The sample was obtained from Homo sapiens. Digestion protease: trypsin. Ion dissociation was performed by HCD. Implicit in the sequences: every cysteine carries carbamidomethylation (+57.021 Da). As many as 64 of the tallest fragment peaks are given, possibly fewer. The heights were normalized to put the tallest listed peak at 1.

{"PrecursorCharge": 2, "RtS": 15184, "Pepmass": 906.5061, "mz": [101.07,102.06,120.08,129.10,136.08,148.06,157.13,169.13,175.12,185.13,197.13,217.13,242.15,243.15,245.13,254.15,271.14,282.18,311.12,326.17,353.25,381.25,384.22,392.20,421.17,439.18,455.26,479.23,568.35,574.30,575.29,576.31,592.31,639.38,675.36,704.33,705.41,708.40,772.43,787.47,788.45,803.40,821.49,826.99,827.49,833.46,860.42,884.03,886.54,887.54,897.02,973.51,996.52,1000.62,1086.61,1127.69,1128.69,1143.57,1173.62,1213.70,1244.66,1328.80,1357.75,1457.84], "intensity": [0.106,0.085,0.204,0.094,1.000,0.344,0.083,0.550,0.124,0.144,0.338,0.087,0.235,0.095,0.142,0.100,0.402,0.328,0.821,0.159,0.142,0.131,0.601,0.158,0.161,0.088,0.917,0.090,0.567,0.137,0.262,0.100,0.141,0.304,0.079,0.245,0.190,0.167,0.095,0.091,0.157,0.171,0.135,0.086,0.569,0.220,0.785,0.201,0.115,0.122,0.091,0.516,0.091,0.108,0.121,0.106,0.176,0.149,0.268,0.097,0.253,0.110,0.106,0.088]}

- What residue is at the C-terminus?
  Arginine, i.e. R.

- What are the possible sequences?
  {"(+43.01)-GGILAIASLIGVEGGNATR": "99%"}

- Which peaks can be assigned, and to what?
  102.06 = immonium E | 157.13 = internal LA-CO | 175.12 = y(1) | 185.13 = internal LA | 243.15 = a(3) | 271.14 = b(3) | 384.22 = b(4) | 455.26 = b(5) | 568.35 = b(6) | 575.29 = y(6) | 639.38 = b(7) | 704.33 = y(7) | 708.40 = b(8)-H2O | 803.40 = y(8) | 821.49 = b(9)-H2O | 860.42 = y(9) | 973.51 = y(10) | 1173.62 = y(12) | 1244.66 = y(13) | 1357.75 = y(14)

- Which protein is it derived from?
  Serine/threonine-protein kinase mTOR (MTOR, P42345), residues 85 to 103.

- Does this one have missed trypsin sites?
  The peptide contains none.

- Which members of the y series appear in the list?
  y1, y6, y7, y8, y9, y10, y12, y13 and y14.

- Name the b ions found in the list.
  b3, b4, b5, b6 and b7.